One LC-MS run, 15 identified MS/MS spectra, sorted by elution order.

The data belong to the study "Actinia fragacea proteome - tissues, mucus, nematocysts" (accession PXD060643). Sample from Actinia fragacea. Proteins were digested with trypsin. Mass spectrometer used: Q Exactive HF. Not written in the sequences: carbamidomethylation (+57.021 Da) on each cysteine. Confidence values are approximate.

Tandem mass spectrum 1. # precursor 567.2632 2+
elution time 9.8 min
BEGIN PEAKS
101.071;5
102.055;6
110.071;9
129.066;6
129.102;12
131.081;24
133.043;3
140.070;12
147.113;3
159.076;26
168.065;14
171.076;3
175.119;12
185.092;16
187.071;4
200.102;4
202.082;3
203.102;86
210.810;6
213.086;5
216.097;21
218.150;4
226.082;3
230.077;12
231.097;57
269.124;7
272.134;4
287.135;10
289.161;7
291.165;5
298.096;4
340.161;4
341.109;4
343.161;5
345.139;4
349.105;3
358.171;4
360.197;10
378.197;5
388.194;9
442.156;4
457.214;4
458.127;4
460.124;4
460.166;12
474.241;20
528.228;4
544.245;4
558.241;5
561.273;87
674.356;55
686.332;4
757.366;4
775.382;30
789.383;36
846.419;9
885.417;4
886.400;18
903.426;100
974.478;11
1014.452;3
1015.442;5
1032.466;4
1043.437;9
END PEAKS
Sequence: TENDLSNANR (prob. 99%)
Mods: none
Molecular formula: C43H72N16O20
Calculated mass: 1132.5109 Da
Mass error: +0.9 ppm
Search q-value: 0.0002
Neutral mass: 1132.512 Da
Residues the ladder does not order: none
Fragment annotation:
* 102.055 = immonium E
* 175.119 = y1
* 202.082 = int(SN)
* 203.102 = a2
* 213.086 = b2-H2O
* 230.077 = int(ND)
* 231.097 = b2
* 272.134 = y2-NH3
* 289.161 = y2
* 343.161 = int(NDL)
* 345.139 = b3
* 360.197 = y3
* 442.156 = b4-H2O
* 457.214 = y4-NH3
* 460.166 = b4
* 474.241 = y4
* 544.245 = y5-NH3
* 561.273 = y5
* 674.356 = y6
* 789.383 = y7
* 885.417 = y8-H2O
* 886.400 = y8-NH3
* 903.426 = y8
* 1014.452 = y9-H2O
* 1015.442 = y9-NH3
* 1032.466 = y9

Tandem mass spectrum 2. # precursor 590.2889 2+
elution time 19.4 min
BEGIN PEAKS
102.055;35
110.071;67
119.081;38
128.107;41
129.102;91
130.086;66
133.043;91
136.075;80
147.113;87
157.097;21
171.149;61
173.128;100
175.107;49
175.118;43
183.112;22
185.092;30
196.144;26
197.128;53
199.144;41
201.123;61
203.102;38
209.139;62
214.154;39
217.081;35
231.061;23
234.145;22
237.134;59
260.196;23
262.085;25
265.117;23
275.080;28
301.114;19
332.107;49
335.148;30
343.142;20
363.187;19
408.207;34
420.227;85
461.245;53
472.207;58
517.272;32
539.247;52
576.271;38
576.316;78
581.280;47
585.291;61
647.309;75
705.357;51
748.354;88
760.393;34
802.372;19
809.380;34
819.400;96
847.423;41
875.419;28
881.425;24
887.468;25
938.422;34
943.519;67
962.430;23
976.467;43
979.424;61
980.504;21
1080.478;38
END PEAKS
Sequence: QLEGNVMSSSK (prob. 90%)
Mods: none
Molecular formula: C47H82N14O19S
Calculated mass: 1178.5601 Da
Mass error: +2.6 ppm
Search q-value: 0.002
Neutral mass: 1178.563 Da
Residues the ladder does not order: Q1-L2, G4-V6
Fragment annotation:
* 102.055 = immonium E
* 129.102 = y1-H2O
* 130.086 = y1-NH3
* 147.113 = y1
* 214.154 = a2
* 234.145 = y2
* 408.207 = y4
* 539.247 = y5
* 581.280 = precursor-H2O++
* 809.380 = y8
* 938.422 = y9
Further peaks fit a co-eluting peptide: TTTDLADATNR, 2+, precursor 589.79. Ions: y1 175.118, b2 203.102, y4 461.245, y5 576.271, y6 647.309, y7 760.393, y8 875.419, y9 976.467

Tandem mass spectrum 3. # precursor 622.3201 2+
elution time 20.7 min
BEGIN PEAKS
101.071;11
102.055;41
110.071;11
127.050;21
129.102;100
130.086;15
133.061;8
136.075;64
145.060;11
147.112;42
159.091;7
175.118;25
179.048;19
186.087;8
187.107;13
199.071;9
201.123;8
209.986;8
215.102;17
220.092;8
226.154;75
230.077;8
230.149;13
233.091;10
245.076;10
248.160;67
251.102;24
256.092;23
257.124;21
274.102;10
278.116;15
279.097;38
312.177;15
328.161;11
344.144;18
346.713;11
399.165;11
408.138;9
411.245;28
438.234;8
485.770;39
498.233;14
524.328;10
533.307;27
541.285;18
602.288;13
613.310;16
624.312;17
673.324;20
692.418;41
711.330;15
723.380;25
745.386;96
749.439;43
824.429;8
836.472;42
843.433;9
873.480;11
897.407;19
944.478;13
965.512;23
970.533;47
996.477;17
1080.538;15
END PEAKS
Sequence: GSEPKPDWVTK (prob. 99%)
Mods: none
Molecular formula: C56H86N14O18
Calculated mass: 1242.6245 Da
Mass error: +1.0 ppm
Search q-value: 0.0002
Neutral mass: 1242.626 Da
Residues the ladder does not order: G1-S2, P6-D7
Fragment annotation:
* 102.055 = immonium E
* 127.050 = b2-H2O
* 129.102 = y1-H2O
* 130.086 = y1-NH3
* 145.060 = b2
* 147.112 = y1
* 159.091 = immonium W
* 230.149 = y2-H2O
* 248.160 = y2
* 256.092 = b3-H2O
* 274.102 = b3
* 399.165 = int(PDW)
* 438.234 = int(PKPD)
* 485.770 = y8++
* 498.233 = int(PDWV)
* 533.307 = y4
* 541.285 = y9-H2O++
* 613.310 = precursor-H2O++
* 624.312 = int(PKPDW)
* 711.330 = b7
* 723.380 = int(PKPDWV)
* 745.386 = y6
* 873.480 = y7
* 897.407 = b8
* 970.533 = y8
* 996.477 = b9

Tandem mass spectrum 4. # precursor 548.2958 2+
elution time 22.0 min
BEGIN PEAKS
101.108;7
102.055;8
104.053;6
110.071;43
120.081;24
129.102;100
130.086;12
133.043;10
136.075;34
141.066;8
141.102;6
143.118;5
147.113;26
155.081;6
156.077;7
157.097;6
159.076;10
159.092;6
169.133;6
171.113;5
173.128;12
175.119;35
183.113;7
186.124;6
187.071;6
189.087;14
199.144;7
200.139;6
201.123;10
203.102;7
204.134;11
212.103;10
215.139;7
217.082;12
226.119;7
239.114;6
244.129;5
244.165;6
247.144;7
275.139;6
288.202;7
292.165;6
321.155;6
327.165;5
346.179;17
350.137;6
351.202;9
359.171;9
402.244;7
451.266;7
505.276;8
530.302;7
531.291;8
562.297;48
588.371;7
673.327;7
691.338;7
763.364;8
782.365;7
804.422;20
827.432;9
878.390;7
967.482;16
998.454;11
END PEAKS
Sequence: KYIEPNFGK (prob. 99%)
Mods: none
Molecular formula: C52H78N12O14
Calculated mass: 1094.5760 Da
Mass error: +0.9 ppm
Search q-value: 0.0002
Neutral mass: 1094.577 Da
Residues the ladder does not order: P5-N6
Fragment annotation:
* 101.108 = a1
* 102.055 = immonium E
* 120.081 = immonium F
* 129.102 = y1-H2O
* 130.086 = y1-NH3
* 136.075 = immonium Y
* 147.113 = y1
* 186.124 = y2-H2O
* 204.134 = y2
* 275.139 = b2-NH3
* 292.165 = b2
* 351.202 = y3
* 359.171 = int(PNF)
* 562.297 = y5
* 673.327 = y6-H2O
* 691.338 = y6
* 804.422 = y7
* 967.482 = y8

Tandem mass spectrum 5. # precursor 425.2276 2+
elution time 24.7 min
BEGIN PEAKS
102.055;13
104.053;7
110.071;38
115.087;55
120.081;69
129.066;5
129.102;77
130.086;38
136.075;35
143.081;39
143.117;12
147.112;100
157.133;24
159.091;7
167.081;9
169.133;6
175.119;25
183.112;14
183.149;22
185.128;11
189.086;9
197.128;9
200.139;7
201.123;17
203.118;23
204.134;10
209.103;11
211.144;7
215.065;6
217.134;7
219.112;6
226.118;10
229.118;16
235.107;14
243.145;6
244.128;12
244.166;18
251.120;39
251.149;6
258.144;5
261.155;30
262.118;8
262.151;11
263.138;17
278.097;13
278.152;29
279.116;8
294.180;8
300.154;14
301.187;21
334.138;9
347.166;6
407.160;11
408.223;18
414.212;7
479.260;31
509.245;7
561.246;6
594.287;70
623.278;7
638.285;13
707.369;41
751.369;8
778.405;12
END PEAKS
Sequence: AAIDAFNK (prob. 99%)
Mods: none
Molecular formula: C38H60N10O12
Calculated mass: 848.4392 Da
Mass error: +1.7 ppm
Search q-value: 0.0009
Neutral mass: 848.441 Da
Residues the ladder does not order: none
Fragment annotation:
* 115.087 = a2
* 120.081 = immonium F
* 129.102 = y1-H2O
* 130.086 = y1-NH3
* 143.081 = b2
* 147.112 = y1
* 157.133 = int(AI-CO)
* 185.128 = int(AI)
* 201.123 = int(ID-CO)
* 219.112 = int(AF)
* 229.118 = int(ID)
* 243.145 = y2-H2O
* 244.128 = y2-NH3
* 261.155 = y2
* 262.118 = int(FN)
* 300.154 = int(AID)
* 334.138 = int(DAF)
* 408.223 = y3
* 479.260 = y4
* 594.287 = y5
* 707.369 = y6
* 778.405 = y7

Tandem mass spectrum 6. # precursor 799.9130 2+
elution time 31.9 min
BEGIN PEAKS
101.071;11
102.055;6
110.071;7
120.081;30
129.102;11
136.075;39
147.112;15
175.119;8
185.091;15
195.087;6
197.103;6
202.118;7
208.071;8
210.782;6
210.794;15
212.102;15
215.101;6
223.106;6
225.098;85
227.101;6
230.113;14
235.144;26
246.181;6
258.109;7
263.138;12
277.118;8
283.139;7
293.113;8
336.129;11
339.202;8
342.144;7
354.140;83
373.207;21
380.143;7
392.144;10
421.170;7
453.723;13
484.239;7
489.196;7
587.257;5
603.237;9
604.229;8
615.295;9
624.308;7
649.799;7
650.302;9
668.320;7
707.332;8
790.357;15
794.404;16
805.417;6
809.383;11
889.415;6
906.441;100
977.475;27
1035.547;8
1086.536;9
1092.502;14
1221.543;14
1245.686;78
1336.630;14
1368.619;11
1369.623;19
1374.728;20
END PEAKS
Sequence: SHEPLQITCTSVVK (prob. 90%)
Mods: only the fixed ones
Molecular formula: C68H115N19O23S
Calculated mass: 1597.8134 Da
Mass error: -1.2 ppm
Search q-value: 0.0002
Neutral mass: 1597.811 Da
Residues the ladder does not order: S1-H2, P4-L5, Q6-I7, T8-V12
Fragment annotation:
* 101.071 = immonium Q
* 102.055 = immonium E
* 110.071 = immonium H
* 129.102 = y1-H2O
* 147.112 = y1
* 197.103 = a2
* 225.098 = b2
* 246.181 = y2
* 336.129 = b3-H2O
* 339.202 = int(PLQ)
* 354.140 = b3
* 668.320 = b12-H2O++
* 794.404 = y7
* 805.417 = b7
* 1035.547 = y9
* 1245.686 = y11
* 1374.728 = y12

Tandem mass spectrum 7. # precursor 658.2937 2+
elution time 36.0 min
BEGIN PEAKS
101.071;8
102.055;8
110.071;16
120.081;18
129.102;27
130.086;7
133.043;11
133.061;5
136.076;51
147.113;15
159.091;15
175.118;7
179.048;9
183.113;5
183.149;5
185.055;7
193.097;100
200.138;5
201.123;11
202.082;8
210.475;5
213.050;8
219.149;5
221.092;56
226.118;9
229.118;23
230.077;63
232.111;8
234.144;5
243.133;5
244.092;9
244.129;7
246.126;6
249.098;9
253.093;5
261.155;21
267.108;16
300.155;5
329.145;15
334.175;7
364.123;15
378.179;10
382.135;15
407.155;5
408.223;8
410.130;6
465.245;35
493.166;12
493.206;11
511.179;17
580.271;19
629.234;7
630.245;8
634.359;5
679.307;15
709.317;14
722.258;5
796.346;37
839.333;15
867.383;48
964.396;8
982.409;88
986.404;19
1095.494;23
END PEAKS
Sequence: GYIDASEDGFNK (prob. 99%)
Mods: none
Molecular formula: C57H82N14O22
Calculated mass: 1314.5728 Da
Mass error: +0.0 ppm
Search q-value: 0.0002
Neutral mass: 1314.573 Da
Residues the ladder does not order: G1-Y2
Fragment annotation:
* 102.055 = immonium E
* 120.081 = immonium F
* 129.102 = y1-H2O
* 130.086 = y1-NH3
* 136.076 = immonium Y
* 147.113 = y1
* 193.097 = a2
* 201.123 = int(ID-CO)
* 221.092 = b2
* 229.118 = int(ID)
* 244.129 = y2-NH3
* 261.155 = y2
* 300.155 = int(IDA)
* 334.175 = b3
* 408.223 = y3
* 465.245 = y4
* 580.271 = y5
* 709.317 = y6
* 796.346 = y7
* 867.383 = y8
* 964.396 = y9-H2O
* 982.409 = y9
* 1095.494 = y10

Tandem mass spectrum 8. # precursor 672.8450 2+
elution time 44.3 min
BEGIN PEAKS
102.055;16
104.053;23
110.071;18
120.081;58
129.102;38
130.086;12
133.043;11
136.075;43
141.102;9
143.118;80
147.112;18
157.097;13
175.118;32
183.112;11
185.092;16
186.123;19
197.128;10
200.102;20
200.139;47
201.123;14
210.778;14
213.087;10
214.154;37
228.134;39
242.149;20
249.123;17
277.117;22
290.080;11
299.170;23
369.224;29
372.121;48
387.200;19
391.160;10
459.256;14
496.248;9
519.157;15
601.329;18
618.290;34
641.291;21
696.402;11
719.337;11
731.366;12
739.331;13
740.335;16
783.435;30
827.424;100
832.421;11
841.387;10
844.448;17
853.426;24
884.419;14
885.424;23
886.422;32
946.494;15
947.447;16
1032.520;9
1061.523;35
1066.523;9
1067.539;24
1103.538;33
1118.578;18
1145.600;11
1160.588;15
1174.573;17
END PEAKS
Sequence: SPVDSYDIVPPR (prob. 90%)
Mods: none
Molecular formula: C60H93N15O20
Calculated mass: 1343.6721 Da
Mass error: +2.5 ppm
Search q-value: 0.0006
Neutral mass: 1343.675 Da
Residues the ladder does not order: S1-P2, S5-Y6, D7-V9
Fragment annotation:
* 136.075 = immonium Y
* 157.097 = a2
* 175.118 = y1
* 185.092 = b2
* 369.224 = y3
* 696.402 = y6
* 946.494 = y8
* 1061.523 = y9
* 1160.588 = y10

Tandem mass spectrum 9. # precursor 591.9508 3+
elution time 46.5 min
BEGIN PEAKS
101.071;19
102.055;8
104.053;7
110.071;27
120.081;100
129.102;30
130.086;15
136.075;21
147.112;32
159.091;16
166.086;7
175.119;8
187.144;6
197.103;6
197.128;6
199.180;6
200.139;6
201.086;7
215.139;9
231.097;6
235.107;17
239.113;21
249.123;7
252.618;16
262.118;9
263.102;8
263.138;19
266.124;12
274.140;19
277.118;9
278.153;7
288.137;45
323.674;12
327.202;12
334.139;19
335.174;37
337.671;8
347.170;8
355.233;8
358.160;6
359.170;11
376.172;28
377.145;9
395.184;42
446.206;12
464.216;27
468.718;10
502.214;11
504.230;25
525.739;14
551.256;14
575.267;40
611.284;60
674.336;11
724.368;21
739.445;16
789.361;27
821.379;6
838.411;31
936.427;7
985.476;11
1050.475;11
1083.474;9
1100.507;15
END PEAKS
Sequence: THHQAVDFNIFEGMK (prob. 99%)
Mods: none
Molecular formula: C79H116N22O23S
Calculated mass: 1772.8304 Da
Mass error: +0.1 ppm
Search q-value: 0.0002
Neutral mass: 1772.831 Da
Residues the ladder does not order: T1-H2
Fragment annotation:
* 101.071 = immonium Q
* 102.055 = immonium E
* 104.053 = immonium M
* 110.071 = immonium H
* 120.081 = immonium F
* 129.102 = y1-H2O
* 130.086 = y1-NH3
* 147.112 = y1
* 235.107 = int(DF-CO)
* 239.113 = b2
* 249.123 = int(FE-CO)
* 252.618 = b4++
* 262.118 = int(FN)
* 263.102 = int(DF)
* 266.124 = int(HQ)
* 277.118 = int(FE)
* 278.153 = y2
* 288.137 = b5++
* 334.139 = int(FEG)
* 335.174 = y3
* 337.671 = b6++
* 358.160 = b3-H2O
* 376.172 = b3
* 377.145 = int(DFN)
* 395.184 = b7++
* 446.206 = y4-H2O
* 464.216 = y4
* 468.718 = b8++
* 504.230 = b4
* 525.739 = b9++
* 575.267 = b5
* 611.284 = y5
* 674.336 = b6
* 724.368 = y6
* 789.361 = b7
* 821.379 = y7-NH3
* 838.411 = y7
* 936.427 = b8
* 985.476 = y8
* 1050.475 = b9
* 1083.474 = y9-NH3
* 1100.507 = y9

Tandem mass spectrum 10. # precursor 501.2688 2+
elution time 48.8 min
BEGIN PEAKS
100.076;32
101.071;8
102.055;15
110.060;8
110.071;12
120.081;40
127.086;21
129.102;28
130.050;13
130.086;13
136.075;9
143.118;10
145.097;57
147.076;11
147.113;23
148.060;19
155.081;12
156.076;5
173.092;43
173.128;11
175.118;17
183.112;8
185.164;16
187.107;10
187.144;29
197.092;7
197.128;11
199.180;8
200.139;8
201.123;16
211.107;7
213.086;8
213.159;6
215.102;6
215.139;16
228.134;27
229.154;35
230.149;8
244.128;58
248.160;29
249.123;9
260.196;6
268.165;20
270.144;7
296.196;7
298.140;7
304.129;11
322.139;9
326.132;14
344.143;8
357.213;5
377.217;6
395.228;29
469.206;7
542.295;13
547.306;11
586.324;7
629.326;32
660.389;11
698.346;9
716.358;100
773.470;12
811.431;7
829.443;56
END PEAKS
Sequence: ATLSSFFTK (prob. 99%)
Mods: none
Molecular formula: C47H72N10O14
Calculated mass: 1000.5229 Da
Mass error: +0.1 ppm
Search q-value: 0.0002
Neutral mass: 1000.523 Da
Residues the ladder does not order: A1-T2
Fragment annotation:
* 120.081 = immonium F
* 129.102 = y1-H2O
* 130.086 = y1-NH3
* 145.097 = a2
* 147.113 = y1
* 155.081 = b2-H2O
* 173.092 = b2
* 173.128 = int(LS-CO)
* 183.112 = int(LS-H2O)
* 187.144 = int(TL-CO)
* 197.128 = int(TL-H2O)
* 201.123 = int(LS)
* 215.139 = int(TL)
* 230.149 = y2-H2O
* 248.160 = y2
* 249.123 = int(FT)
* 268.165 = b3-H2O
* 304.129 = int(SSF-H2O)
* 322.139 = int(SSF)
* 377.217 = y3-H2O
* 395.228 = y3
* 469.206 = int(SSFF)
* 542.295 = y4
* 629.326 = y5
* 698.346 = y6-H2O
* 716.358 = y6
* 811.431 = y7-H2O
* 829.443 = y7

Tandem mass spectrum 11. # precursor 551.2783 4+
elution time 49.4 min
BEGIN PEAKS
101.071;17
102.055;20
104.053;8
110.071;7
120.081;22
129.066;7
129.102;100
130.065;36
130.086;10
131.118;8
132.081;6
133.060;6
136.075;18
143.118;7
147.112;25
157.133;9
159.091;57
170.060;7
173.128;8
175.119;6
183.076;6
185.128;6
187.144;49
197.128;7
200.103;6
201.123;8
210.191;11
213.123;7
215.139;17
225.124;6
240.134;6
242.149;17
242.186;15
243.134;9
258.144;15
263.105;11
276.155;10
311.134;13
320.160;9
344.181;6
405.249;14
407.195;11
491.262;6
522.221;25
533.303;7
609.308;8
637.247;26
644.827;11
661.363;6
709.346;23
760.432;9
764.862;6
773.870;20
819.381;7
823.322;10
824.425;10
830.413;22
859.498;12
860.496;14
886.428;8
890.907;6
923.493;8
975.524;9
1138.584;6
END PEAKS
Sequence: TLEAQLEEAEERAEKAEQK (prob. 90%)
Mods: none
Molecular formula: C91H152N26O37
Calculated mass: 2201.0812 Da
Mass error: +1.3 ppm
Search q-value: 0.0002
Neutral mass: 2201.084 Da
Residues the ladder does not order: T1-L2, A4-Q5, E10-Q18
Fragment annotation:
* 101.071 = immonium Q
* 102.055 = immonium E
* 129.102 = y1-H2O
* 130.086 = y1-NH3
* 147.112 = y1
* 187.144 = a2
* 197.128 = b2-H2O
* 215.139 = b2
* 258.144 = y2-NH3
* 344.181 = b3
* 609.308 = y10++
* 644.827 = y11++
* 709.346 = y12++
* 764.862 = y13-H2O++
* 773.870 = y13++
* 830.413 = y14++

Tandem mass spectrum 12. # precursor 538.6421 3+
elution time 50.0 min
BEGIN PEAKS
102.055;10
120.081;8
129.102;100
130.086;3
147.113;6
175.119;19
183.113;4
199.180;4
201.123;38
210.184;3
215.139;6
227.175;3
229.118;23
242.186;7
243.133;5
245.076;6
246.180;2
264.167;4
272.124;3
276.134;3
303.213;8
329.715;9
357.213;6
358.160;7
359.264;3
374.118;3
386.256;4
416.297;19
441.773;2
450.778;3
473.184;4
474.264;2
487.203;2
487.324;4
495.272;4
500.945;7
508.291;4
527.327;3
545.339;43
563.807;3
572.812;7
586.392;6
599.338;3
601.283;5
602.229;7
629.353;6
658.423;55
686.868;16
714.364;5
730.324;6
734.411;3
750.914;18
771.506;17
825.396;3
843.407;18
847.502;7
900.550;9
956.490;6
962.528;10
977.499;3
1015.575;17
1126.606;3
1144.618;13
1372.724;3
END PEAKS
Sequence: IQKSAGEEIIGVLEK (prob. 99%)
Mods: none
Molecular formula: C71H124N18O24
Calculated mass: 1612.9036 Da
Mass error: +0.5 ppm
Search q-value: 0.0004
Neutral mass: 1612.904 Da
Residues the ladder does not order: Q2-E7, V12-E14
Fragment annotation:
* 102.055 = immonium E
* 129.102 = y1-H2O
* 130.086 = y1-NH3
* 147.113 = y1
* 264.167 = y5-H2O++
* 329.715 = y6++
* 386.256 = y7++
* 441.773 = y8-H2O++
* 450.778 = y8++
* 527.327 = y5-H2O
* 545.339 = y5
* 563.807 = b11++
* 658.423 = y6
* 714.364 = b7
* 734.411 = b14++
* 750.914 = y14++
* 771.506 = y7
* 825.396 = b8-H2O
* 843.407 = b8
* 900.550 = y8
* 956.490 = b9
* 1126.606 = b11

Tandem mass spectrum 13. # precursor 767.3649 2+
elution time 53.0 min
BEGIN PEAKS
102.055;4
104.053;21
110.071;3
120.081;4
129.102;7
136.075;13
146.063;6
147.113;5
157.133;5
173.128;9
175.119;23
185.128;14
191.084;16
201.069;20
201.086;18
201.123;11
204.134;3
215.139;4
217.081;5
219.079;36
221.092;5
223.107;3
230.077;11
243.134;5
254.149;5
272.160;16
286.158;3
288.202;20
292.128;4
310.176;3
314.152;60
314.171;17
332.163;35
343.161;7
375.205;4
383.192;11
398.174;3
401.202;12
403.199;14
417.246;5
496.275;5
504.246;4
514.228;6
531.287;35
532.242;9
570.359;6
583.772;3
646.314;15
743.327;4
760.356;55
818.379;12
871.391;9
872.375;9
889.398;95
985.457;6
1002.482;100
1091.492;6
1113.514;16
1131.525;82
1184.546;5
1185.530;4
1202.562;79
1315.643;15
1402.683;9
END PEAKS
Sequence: MSLAELENDNEIR (prob. 99%)
Mods: none
Molecular formula: C62H104N18O25S
Calculated mass: 1532.7141 Da
Mass error: +0.8 ppm
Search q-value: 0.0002
Neutral mass: 1532.715 Da
Residues the ladder does not order: none
Fragment annotation:
* 102.055 = immonium E
* 104.053 = immonium M
* 157.133 = int(LA-CO)
* 173.128 = int(SL-CO)
* 175.119 = y1
* 185.128 = int(LA)
* 191.084 = a2
* 201.069 = b2-H2O
* 201.086 = int(AE)
* 201.123 = int(SL)
* 215.139 = int(EL-CO)
* 219.079 = b2
* 230.077 = int(ND)
* 243.134 = int(EL)
* 254.149 = int(SLA-H2O)
* 272.160 = int(SLA)
* 288.202 = y2
* 314.152 = b3-H2O
* 314.171 = int(LAE)
* 332.163 = b3
* 375.205 = a4
* 401.202 = int(SLAE)
* 403.199 = b4
* 417.246 = y3
* 504.246 = a5
* 514.228 = b5-H2O
* 531.287 = y4
* 532.242 = b5
* 646.314 = y5
* 743.327 = y6-NH3
* 760.356 = y6
* 871.391 = b8-NH3
* 872.375 = y7-NH3
* 889.398 = y7
* 985.457 = y8-NH3
* 1002.482 = y8
* 1113.514 = y9-H2O
* 1131.525 = y9
* 1184.546 = y10-H2O
* 1185.530 = y10-NH3
* 1202.562 = y10
* 1315.643 = y11
* 1402.683 = y12

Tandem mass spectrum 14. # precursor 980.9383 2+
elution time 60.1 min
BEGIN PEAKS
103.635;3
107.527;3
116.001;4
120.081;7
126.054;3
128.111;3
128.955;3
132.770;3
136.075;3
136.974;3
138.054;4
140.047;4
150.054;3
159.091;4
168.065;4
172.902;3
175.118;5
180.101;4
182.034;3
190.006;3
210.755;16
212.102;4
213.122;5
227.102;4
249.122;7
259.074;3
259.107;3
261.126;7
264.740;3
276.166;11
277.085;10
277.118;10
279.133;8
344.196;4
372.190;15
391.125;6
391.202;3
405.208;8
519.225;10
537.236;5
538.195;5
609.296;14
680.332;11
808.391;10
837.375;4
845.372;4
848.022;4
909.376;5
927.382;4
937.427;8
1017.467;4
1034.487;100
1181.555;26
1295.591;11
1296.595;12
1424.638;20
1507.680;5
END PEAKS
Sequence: EFLM[+15.9949]ENFPEQAGFETR (prob. 99%)
Mods: oxidation on M4
Molecular formula: C87H125N21O29S
Calculated mass: 1959.8673 Da
Mass error: -2.7 ppm
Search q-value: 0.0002
Neutral mass: 1959.862 Da
Residues the ladder does not order: E1-F2, L3-M4, G12-F13
Fragment annotation:
* 120.081 = immonium F
* 175.118 = y1
* 227.102 = int(PE)
* 249.122 = a2
* 259.074 = int(M[+15.9949]E-H2O)
* 259.107 = b2-H2O
* 261.126 = int(LM[+15.9949])
* 276.166 = y2
* 277.085 = int(M[+15.9949]E)
* 277.118 = b2
* 372.190 = b3-H2O
* 391.125 = int(M[+15.9949]EN)
* 405.208 = y3
* 519.225 = b4-H2O
* 537.236 = b4
* 538.195 = int(M[+15.9949]ENF)
* 609.296 = y5
* 680.332 = y6
* 808.391 = y7
* 909.376 = b7-H2O
* 927.382 = b7
* 937.427 = y8
* 1017.467 = y9-NH3
* 1034.487 = y9
* 1181.555 = y10
* 1295.591 = y11
* 1296.595 = y11 M+1
* 1424.638 = y12
* 1507.680 = y13-CH4SO

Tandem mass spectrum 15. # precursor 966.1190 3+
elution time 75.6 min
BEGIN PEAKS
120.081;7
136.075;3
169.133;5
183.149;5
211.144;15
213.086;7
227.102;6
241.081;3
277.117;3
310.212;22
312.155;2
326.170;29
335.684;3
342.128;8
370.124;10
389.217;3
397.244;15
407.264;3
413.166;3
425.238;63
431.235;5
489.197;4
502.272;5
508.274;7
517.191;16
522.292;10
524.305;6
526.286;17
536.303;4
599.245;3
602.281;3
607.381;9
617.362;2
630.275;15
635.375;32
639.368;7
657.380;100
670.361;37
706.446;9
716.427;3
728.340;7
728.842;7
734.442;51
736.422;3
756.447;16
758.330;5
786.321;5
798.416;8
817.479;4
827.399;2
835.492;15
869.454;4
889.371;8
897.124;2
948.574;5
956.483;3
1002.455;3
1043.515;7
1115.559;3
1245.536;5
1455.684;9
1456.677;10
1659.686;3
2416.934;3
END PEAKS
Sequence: [-17.0265]-QEEFIQMLNEPVPEDASSAQPAAAQGR (prob. 99%)
Mods: cyclisation to pyroglutamate on the N-terminus
Molecular formula: C123H190N34O45S
Calculated mass: 2895.3345 Da
Mass error: +0.2 ppm
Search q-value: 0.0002
Neutral mass: 2895.335 Da
Residues the ladder does not order: Q1-E2, N9-E10, P11-V12, P13-A16, P21-A22, A24-R27
Fragment annotation:
* 120.081 = immonium F
* 213.086 = a2
* 241.081 = b2
* 326.170 = int(EPV)
* 335.684 = y7++
* 342.128 = a3
* 370.124 = b3
* 389.217 = int(FIQ)
* 413.166 = int(PEDA)
* 431.235 = y4
* 489.197 = a4
* 502.272 = y5
* 517.191 = b4
* 602.281 = a5
* 630.275 = b5
* 670.361 = y7
* 728.340 = y15++
* 728.842 = y15++ M+1
* 758.330 = b6
* 798.416 = y8
* 869.454 = y9
* 889.371 = b7
* 956.483 = y10
* 1002.455 = b8
* 1043.515 = y11
* 1245.536 = b10
* 1455.684 = y15
* 1456.677 = y15 M+1